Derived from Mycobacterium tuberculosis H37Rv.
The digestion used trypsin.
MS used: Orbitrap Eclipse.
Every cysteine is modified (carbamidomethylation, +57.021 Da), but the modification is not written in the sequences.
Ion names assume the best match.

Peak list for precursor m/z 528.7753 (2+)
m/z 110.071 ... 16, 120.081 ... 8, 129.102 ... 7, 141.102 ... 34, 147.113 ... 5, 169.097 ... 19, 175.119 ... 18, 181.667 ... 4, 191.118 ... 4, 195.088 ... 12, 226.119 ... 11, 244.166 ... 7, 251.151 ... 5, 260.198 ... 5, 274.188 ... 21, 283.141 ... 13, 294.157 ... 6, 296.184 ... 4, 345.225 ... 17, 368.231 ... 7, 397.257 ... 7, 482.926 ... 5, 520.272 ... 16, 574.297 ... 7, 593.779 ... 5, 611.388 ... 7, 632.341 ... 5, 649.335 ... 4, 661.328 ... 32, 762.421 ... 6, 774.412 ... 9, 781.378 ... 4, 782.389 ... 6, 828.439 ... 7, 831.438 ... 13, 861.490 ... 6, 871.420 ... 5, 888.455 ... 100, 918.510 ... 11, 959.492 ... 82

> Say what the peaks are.
175.119 y1 +R, 274.188 y2 +V, 345.225 y3 +A, 574.297 y5 +ND, 661.328 y6 +S, 774.412 y7 +L, 831.438 y8 +G, 888.455 y9 +G, 959.492 y10 +A, 169.097 b2 +PA, 226.119 b3 +G, 283.141 b4 +G, 141.102 a2

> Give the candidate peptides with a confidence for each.
1. PAGGLSNDAVR (99%)